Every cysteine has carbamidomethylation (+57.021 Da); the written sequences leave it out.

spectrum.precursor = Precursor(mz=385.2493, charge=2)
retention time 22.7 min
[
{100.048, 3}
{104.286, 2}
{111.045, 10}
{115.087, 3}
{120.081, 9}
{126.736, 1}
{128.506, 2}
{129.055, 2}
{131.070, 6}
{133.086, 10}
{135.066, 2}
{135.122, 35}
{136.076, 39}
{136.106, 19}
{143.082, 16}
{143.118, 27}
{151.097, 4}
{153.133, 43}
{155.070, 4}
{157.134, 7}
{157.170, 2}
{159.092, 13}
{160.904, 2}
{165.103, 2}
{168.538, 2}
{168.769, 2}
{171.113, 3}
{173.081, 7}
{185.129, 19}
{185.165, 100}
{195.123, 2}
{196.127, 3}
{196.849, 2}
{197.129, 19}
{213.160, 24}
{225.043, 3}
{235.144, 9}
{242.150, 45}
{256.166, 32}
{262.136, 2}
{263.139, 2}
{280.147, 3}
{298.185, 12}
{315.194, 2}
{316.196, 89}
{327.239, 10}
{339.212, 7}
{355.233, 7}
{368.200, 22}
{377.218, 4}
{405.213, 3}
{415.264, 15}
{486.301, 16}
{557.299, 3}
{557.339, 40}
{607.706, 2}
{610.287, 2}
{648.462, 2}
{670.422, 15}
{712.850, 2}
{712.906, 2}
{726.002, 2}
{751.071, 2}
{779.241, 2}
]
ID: VLAAVYK[Label:13C(6)]
Probability correct: 99%
Formula: C31[13C]6H62N8O9; Calculated monoisotopic mass: 768.4841 Da; Error: -0.1 ppm; Intensity explained: 79%; Backbone bonds with an ion: 6 of 6; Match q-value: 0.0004; Neutral mass: 768.484 Da
Marked peaks:
[
{100.048, 3} <?>
{104.286, 2} <?>
{111.045, 10} <?>
{115.087, 3} <int AA-CO>
{120.081, 9} <?>
{126.736, 1} <?>
{128.506, 2} <?>
{129.055, 2} <?>
{131.070, 6} <?>
{133.086, 10} <?>
{135.066, 2} <?>
{135.122, 35} <y1-H2O>
{136.076, 39} <immonium Y>
{136.106, 19} <y1-NH3>
{143.082, 16} <int AA>
{143.118, 27} <int AV-CO>
{151.097, 4} <?>
{153.133, 43} <y1>
{155.070, 4} <?>
{157.134, 7} <int LA-CO>
{157.170, 2} <?>
{159.092, 13} <?>
{160.904, 2} <?>
{165.103, 2} <?>
{168.538, 2} <?>
{168.769, 2} <?>
{171.113, 3} <int AV>
{173.081, 7} <?>
{185.129, 19} <int LA>
{185.165, 100} <a2>
{195.123, 2} <?>
{196.127, 3} <?>
{196.849, 2} <?>
{197.129, 19} <?>
{213.160, 24} <b2>
{225.043, 3} <?>
{235.144, 9} <y4-NH3^2>
{242.150, 45} <int AAV>
{256.166, 32} <int LAA>
{262.136, 2} <?>
{263.139, 2} <int VY>
{280.147, 3} <?>
{298.185, 12} <y2-H2O>
{315.194, 2} <?>
{316.196, 89} <y2>
{327.239, 10} <a4>
{339.212, 7} <?>
{355.233, 7} <b4>
{368.200, 22} <?>
{377.218, 4} <?>
{405.213, 3} <int AAVY>
{415.264, 15} <y3>
{486.301, 16} <y4>
{557.299, 3} <?>
{557.339, 40} <y5>
{607.706, 2} <?>
{610.287, 2} <?>
{648.462, 2} <?>
{670.422, 15} <y6>
{712.850, 2} <?>
{712.906, 2} <?>
{726.002, 2} <?>
{751.071, 2} <?>
{779.241, 2} <?>
]

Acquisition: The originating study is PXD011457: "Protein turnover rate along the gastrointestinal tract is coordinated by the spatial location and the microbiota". The sample analysed here came from Mus musculus. The sample: treatment: germ-free. Protease: trypsin. Spectra were acquired by HCD fragmentation.